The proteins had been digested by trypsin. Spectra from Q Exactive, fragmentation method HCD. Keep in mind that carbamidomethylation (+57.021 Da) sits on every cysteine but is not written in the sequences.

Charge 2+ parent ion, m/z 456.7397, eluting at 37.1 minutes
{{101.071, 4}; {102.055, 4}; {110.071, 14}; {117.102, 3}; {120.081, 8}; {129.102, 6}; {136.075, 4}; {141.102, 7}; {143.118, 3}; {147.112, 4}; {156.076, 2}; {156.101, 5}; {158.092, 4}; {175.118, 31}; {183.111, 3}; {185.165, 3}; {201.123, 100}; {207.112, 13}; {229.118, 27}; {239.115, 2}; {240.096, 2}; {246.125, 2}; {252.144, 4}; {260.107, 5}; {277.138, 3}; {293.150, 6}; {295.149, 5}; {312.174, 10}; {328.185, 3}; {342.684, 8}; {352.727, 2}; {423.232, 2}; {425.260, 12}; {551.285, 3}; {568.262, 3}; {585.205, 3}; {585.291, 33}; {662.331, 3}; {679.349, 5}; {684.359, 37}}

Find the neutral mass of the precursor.
Taking the proton mass 1.00728 off the m/z and then multiplying by 2 gives 911.465 Da.

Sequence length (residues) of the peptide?
Its length is 7 residues.

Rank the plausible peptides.
DIVCIHR 0.98

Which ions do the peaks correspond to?
- 110.071: H immonium
- 158.092: y1-NH3+
- 175.118: y1+
- 201.123: a2+
- 229.118: b2+
- 260.107: int. VC
- 293.150: y4++
- 295.149: y2-NH3+
- 312.174: y2+
- 328.185: b3+
- 342.684: y5++
- 425.260: y3+
- 568.262: y4-NH3+
- 585.291: y4+
- 684.359: y5+